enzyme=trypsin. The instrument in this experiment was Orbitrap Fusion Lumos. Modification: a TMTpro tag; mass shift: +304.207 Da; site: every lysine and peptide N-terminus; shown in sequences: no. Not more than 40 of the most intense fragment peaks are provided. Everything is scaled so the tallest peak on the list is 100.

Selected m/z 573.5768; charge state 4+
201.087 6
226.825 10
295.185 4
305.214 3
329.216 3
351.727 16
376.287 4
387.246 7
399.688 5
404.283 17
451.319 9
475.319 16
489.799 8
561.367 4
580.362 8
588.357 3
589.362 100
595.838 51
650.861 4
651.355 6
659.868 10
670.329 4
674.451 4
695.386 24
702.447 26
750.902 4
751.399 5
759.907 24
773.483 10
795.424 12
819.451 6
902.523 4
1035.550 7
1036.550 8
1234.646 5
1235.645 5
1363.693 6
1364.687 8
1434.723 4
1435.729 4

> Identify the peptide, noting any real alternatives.
VANLAEAQPDREIEK
Conf.: 99%
Next best: none in contention

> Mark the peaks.
- 201.087: internal AE
- 305.214: whole tag
- 376.287: a1
- 404.283: b1
- 451.319: y1
- 475.319: b2
- 489.799: y5(2+)
- 561.367: a3
- 580.362: y2
- 589.362: b3
- 595.838: y7(2+)
- 650.861: y8-18(2+)
- 651.355: y8-17(2+)
- 659.868: y8(2+)
- 674.451: a4
- 695.386: y9(2+)
- 702.447: b4
- 750.902: y10-18(2+)
- 751.399: y10-17(2+)
- 759.907: y10(2+)
- 773.483: b5
- 795.424: y11(2+)
- 902.523: b6

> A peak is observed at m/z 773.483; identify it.
mz=773.483; ion=b5; description=the first 5 residues (VANLA), charge 1+

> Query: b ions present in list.
b1, b2, b3, b4, b5 and b6.